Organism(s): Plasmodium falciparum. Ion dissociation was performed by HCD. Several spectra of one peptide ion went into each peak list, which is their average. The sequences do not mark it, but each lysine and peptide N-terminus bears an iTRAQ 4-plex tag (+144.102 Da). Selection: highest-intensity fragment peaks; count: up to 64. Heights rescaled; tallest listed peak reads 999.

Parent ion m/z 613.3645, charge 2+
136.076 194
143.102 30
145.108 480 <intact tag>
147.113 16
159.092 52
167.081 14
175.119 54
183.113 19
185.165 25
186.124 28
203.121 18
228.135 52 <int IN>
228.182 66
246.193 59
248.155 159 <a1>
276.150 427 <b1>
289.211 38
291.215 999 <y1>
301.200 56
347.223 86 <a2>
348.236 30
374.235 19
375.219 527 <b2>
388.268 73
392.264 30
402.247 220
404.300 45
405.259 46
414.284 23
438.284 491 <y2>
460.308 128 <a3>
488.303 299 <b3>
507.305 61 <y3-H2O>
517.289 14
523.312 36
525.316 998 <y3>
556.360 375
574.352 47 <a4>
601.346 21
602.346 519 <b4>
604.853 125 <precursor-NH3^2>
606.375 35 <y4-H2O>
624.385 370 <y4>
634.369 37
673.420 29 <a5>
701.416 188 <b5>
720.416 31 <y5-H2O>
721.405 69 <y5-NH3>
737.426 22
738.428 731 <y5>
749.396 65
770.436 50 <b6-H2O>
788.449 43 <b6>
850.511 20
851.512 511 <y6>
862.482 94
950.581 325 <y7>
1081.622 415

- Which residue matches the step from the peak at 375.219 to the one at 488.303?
  Observed difference: 113.084. Matching residue: leucine or isoleucine (L/I). Residue mass: 113.084.

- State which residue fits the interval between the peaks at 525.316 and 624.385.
  The spacing of 99.069 matches valine (V), whose residue mass is 99.068.

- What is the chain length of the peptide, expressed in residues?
  Number of residues: 8.

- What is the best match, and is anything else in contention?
  1) MVINVSFK: high, 99%

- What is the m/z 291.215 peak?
  For m/z 291.215, the assignment is y1: the last residue (K), charge 1+.

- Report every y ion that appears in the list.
  y1, y2, y3, y4, y5, y6 and y7.

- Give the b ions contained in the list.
  b1, b2, b3, b4, b5 and b6.